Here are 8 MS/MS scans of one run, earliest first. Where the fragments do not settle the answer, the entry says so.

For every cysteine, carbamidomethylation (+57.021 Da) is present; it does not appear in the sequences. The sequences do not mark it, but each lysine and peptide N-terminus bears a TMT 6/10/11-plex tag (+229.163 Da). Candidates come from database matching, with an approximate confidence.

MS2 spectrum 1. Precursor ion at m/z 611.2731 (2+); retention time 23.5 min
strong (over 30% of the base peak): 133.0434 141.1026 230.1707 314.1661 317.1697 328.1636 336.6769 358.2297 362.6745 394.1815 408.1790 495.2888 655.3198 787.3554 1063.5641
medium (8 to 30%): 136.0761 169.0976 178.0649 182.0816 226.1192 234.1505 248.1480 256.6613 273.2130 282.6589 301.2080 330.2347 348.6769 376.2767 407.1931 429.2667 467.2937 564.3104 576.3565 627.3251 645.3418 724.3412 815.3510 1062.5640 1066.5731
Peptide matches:
#1 QHCCPAGY	0.98
Peak labels:
b2: 495.2888
intact tag: 230.1707
b4++: 408.1790
b1: 358.2297
immonium C(cam): 133.0434
b3: 655.3198
a4: 787.3554
a3: 627.3251
a2: 467.2937
b4: 815.3510
y1: 182.0816
internal PAG: 226.1192
y4: 407.1931
immonium Y: 136.0761
a1: 330.2347

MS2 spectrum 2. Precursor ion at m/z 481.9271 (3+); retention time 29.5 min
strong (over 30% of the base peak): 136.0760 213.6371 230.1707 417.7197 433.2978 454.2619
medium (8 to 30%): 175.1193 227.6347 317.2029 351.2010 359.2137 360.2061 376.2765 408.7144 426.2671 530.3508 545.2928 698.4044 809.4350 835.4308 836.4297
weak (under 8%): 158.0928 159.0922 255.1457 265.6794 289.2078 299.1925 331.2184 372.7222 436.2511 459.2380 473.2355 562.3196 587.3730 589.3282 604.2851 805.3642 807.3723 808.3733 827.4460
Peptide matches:
#1 SHYEE[Dehydrated]GPGK	0.65
#2 SHYE[Dehydrated]EGPGK	0.20
Same sequence; the site is what is uncertain.
Peak labels (best match):
immonium Y: 136.0760
b2: 454.2619
intact tag: 230.1707
y2: 433.2978
b1: 317.2029
y1: 376.2765
a2: 426.2671
y5: 698.4044
y3: 530.3508
b2++: 227.6347
y6-H2O: 809.4350
b2-H2O: 436.2511
y3++: 265.6794
y6: 827.4460
a3: 589.3282
a1: 289.2078
y4: 587.3730

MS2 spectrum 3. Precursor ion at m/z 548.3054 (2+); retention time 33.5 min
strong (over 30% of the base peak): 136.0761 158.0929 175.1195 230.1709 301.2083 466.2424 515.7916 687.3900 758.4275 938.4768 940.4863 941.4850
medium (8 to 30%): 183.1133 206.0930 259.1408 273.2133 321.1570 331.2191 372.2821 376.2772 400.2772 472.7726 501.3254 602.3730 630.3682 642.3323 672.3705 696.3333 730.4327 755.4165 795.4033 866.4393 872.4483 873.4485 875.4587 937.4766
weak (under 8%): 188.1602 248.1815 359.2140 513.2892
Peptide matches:
#1 AVTEGAYR	0.99
Peak labels:
y1: 175.1195
immonium Y: 136.0761
intact tag: 230.1709
b5: 687.3900
y4: 466.2424
b6: 758.4275
y1-NH3: 158.0929
b1: 301.2083
y2-NH3: 321.1570
a6: 730.4327
b2: 400.2772
b4: 630.3682
a1: 273.2133
b3: 501.3254
y7: 795.4033
y6: 696.3333
a4: 602.3730
a2: 372.2821

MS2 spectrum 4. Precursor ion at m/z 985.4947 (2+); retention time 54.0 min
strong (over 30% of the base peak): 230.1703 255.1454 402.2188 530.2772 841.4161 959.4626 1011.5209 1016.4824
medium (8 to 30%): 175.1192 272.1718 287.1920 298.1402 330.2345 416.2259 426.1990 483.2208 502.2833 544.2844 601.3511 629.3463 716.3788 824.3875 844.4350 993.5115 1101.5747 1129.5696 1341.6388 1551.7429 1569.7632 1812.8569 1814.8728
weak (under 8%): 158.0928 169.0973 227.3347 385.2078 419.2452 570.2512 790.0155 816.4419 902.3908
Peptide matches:
#1 GDQVSQN[Deamidated]GLPAEQGSPR	0.99
Peak labels:
b2: 402.2188
y10: 1011.5209
b3: 530.2772
intact tag: 230.1703
b7: 959.4626
y2-NH3: 255.1454
b8: 1016.4824
y8: 841.4161
a4: 601.3511
y5: 544.2844
y2: 272.1718
a9: 1101.5747
b4: 629.3463
y1: 175.1192
a3: 502.2833
internal PAEQ: 426.1990
internal PAE: 298.1402
b9: 1129.5696
y13: 1341.6388
b6: 844.4350
y4: 416.2259
b5: 716.3788
y10-H2O: 993.5115
internal PAEQG: 483.2208
y15-NH3: 1551.7429
b1: 287.1920
y8-NH3: 824.3875
internal PA: 169.0973
y1-NH3: 158.0928
a6: 816.4419
internal PAEQGS: 570.2512

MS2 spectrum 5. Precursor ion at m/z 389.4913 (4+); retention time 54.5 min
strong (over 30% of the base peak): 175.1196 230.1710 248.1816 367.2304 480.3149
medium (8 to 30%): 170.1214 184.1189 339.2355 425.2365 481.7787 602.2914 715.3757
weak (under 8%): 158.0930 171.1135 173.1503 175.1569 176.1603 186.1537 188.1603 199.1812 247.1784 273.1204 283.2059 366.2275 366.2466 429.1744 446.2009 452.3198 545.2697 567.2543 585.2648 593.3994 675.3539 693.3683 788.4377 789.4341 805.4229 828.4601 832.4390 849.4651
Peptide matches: unknown

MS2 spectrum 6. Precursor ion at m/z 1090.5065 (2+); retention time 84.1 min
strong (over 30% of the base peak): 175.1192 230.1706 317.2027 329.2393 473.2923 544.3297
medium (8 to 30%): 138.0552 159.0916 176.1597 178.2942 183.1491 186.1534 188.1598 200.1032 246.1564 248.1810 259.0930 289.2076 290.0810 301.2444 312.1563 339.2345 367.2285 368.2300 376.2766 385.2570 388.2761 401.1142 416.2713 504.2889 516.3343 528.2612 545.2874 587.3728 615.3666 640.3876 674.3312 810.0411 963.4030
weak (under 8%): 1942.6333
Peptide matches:
#1 SVGAAWGTEECEECPLR	0.99
Peak labels:
intact tag: 230.1706
b1: 317.2027
b4: 544.3297
y1: 175.1192
b3: 473.2923
b5: 615.3666
a2: 388.2761
y3-NH3: 368.2300
internal EC: 290.0810
a4: 516.3343
b2: 416.2713
internal GAA: 200.1032
y4: 545.2874
y3: 385.2570
y5: 674.3312
y7: 963.4030
a1: 289.2076
immonium W: 159.0916
a5: 587.3728
y4-NH3: 528.2612
internal EE: 259.0930

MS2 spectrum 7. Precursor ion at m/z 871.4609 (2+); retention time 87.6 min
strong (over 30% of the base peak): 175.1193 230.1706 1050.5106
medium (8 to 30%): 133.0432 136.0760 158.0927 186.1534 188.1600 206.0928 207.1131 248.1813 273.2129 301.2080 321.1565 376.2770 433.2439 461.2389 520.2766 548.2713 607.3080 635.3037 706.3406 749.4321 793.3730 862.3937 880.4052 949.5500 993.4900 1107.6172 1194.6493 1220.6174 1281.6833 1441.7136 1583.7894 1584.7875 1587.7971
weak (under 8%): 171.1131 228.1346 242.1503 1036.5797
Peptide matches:
#1 ACSSASSLGLGLAYR	0.99
Peak labels:
intact tag: 230.1706
y1: 175.1193
b9: 1050.5106
b1: 301.2080
a1: 273.2129
b7: 880.4052
immonium Y: 136.0760
b4: 635.3037
b5: 706.3406
b7-H2O: 862.3937
b2: 461.2389
b6: 793.3730
y2-NH3: 321.1565
a2: 433.2439
y14: 1441.7136
b3: 548.2713
a3: 520.2766
y12: 1194.6493
y13: 1281.6833
b11: 1220.6174
y11: 1107.6172
a4: 607.3080
y1-NH3: 158.0927
y7: 749.4321
b8: 993.4900
immonium C(cam): 133.0432
y9: 949.5500
internal LG: 171.1131
internal GLG: 228.1346
internal GLA: 242.1503
y10: 1036.5797

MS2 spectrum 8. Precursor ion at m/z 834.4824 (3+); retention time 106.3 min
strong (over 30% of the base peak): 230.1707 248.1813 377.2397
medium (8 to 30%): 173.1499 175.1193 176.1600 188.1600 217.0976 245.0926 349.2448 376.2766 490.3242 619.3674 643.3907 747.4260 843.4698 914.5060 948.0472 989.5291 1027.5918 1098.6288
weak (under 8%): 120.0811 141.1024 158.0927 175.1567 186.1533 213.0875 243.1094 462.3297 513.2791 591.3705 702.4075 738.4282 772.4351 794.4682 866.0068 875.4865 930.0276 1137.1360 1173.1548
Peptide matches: none found

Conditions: Derived from Mus musculus. Sample conditions: material: spinal cord, Triton X-100 insoluble fraction; extract: 0.5% Triton X-100 insoluble fraction. Enzymatic digestion was performed using trypsin. The mass spectrometer used for acquisition was Orbitrap Fusion Lumos.